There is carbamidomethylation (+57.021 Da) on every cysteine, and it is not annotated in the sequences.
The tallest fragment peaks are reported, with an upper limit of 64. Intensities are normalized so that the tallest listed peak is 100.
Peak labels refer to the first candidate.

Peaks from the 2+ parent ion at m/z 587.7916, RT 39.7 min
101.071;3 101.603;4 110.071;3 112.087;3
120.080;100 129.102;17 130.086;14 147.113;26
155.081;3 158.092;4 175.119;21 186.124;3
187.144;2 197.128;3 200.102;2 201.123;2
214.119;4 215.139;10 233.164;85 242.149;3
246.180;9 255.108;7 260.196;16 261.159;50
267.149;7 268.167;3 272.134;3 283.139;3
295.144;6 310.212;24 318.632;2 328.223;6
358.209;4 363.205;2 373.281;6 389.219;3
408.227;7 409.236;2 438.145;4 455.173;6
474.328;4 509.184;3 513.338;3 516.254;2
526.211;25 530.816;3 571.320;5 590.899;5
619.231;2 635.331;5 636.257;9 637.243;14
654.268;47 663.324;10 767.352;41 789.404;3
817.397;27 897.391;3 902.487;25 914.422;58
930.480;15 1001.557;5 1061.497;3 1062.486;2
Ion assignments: 147.113 y1, 817.397 y6, 1061.497 y8, 261.159 b2, 358.209 b3, 914.422 b7, 129.102 y1-H2O, 130.086 y1-NH3, 897.391 y7-NH3, 233.164 a2, 120.080 F immonium
Peptide call: LFPEYKNNK plus a sodium ion in place of a proton (+21.982 Da), site not determined (favoured)

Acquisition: The origin of the sample is Homo sapiens. Proteolysis was carried out with trypsin. Data were collected with HCD fragmentation on LTQ Orbitrap Velos.